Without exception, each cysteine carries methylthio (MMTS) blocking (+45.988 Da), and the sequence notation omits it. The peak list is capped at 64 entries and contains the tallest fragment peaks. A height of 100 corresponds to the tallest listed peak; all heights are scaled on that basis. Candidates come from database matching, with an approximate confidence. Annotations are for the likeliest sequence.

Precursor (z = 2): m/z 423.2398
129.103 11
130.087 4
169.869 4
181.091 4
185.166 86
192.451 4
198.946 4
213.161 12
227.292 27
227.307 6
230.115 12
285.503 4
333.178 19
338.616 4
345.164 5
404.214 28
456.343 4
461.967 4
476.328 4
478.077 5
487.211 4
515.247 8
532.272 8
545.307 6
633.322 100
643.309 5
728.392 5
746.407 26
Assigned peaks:
* 333.178 = y3 +GEK
* 404.214 = y4 +A
* 532.272 = y5 +Q
* 633.322 = y6 +T
* 746.407 = y7 +I
* 213.161 = b2 +VI
* 129.103 = y1-H2O
* 130.087 = y1-NH3
* 515.247 = y5-NH3
* 728.392 = y7-H2O
* 185.166 = a2
* 230.115 = int TQ
Matches:
- VITQAGEK	99%
Mods: none
Calculated mass: 844.4654 Da
Intensity explained: 77%
Backbone bonds with an ion: 5 of 7
Stretches of unproven order: G6-K8

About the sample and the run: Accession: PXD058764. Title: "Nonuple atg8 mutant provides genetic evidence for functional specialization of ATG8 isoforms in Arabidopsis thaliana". organism=Arabidopsis thaliana. Proteins were digested with trypsin. Instrument: Orbitrap Exploris 480, HCD.